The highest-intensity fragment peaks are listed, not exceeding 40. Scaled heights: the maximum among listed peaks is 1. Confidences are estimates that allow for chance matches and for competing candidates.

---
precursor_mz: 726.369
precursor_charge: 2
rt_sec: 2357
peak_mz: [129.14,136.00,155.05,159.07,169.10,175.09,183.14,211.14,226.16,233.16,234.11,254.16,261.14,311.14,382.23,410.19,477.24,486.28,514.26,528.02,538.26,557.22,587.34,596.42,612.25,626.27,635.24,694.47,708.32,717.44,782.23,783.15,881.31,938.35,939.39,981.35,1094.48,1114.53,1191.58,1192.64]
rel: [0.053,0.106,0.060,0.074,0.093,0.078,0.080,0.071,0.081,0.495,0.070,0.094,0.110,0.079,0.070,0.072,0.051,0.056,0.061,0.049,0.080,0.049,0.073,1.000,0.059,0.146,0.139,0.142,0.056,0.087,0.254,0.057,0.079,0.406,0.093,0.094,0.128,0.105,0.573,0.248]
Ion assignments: 175.09: y1; 233.16: a2; 261.14: b2; 477.24: y5; 486.28: a5; 514.26: b5; 587.34: y13-H2O++; 596.42: y13++; 635.24: y7; 717.44: prec-H2O++; 782.23: y8; 783.15: y8 13C; 881.31: y9; 938.35: y10; 939.39: y10 13C; 1094.48: y12; 1191.58: y13; 1192.64: y13 13C
Putative peptide: M(+15.99)LPGVGVFGTGSSAR
Estimated confidence: 99%
Calculated mass: 1450.7238 Da | Bonds covered: 8 of 14 | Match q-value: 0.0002 | Source protein: Glucose-fructose oxidoreductase domain-containing protein 2 (GFOD2, Q3B7J2)

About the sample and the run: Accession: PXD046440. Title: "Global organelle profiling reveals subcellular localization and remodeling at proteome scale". The study's record names Homo sapiens and Human coronavirus OC43. The sample: strain: HEK293; material: cells. Digested with trypsin. Instrument: Orbitrap Fusion Lumos (fragmentation by HCD). Fragment masses are of low resolution, good to about 0.5 m/z.